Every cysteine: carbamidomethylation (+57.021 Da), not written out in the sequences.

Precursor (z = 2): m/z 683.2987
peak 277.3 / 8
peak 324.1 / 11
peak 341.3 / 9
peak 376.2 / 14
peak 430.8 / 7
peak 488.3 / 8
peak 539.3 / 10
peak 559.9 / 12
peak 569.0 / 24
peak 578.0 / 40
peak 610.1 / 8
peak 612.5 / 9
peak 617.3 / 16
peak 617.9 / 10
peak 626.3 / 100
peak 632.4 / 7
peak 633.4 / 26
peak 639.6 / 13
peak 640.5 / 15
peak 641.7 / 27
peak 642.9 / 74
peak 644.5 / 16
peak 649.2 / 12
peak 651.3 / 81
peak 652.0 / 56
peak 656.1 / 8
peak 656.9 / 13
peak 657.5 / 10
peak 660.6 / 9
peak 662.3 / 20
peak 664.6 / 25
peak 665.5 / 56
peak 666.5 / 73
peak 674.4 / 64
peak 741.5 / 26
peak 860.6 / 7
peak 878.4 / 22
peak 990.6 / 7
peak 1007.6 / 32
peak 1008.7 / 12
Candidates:
#1 NPM[Oxidation]EHTTYSNR	almost certain
Elemental formula: C55H84N18O21S; Calculated monoisotopic mass: 1364.5779 Da; Precursor mass error: +3.6 ppm; Matched intensity: 39%; Bonds covered: 8 of 10; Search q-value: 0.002; Protein match: Stress-induced protein sti1, putative (Tb05.26K5.210, Q57ZX0); Location: 392-402
Annotated peaks: 376.2 = y3 | 539.3 = y4 | 640.5 = y5 | 741.5 = y6 | 878.4 = y7 | 1007.6 = y8 | 578.0 = y9(2+) | 626.3 = y10(2+) | 488.3 = b4 | 860.6 = y7-H2O | 430.8 = y7-H2O(2+) | 569.0 = y9-H2O(2+) | 341.3 = b3-H2O | 674.4 = p-H2O(2+) | 1008.7 = y8 isotope

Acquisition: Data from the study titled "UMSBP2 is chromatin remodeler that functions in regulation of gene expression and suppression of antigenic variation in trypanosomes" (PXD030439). The sample derives from Trypanosoma brucei. Cell lysate passed over TbUMSBP2 affinity column; high-salt eluates separated by SDS-PAGE, bands excised and trypsin-digested; peptides analysed by LC-MS/MS on LTQ Orbitrap. Sample conditions: material: cell lysate; treatment: affinity pull-down with TbUMSBP2 bait; extract: high-salt eluate, SDS-PAGE gel band, tryptic digest. Proteins were digested with trypsin. Instrument: LTQ Orbitrap; fragmentation: CID. Fragment tolerance: 0.5 m/z.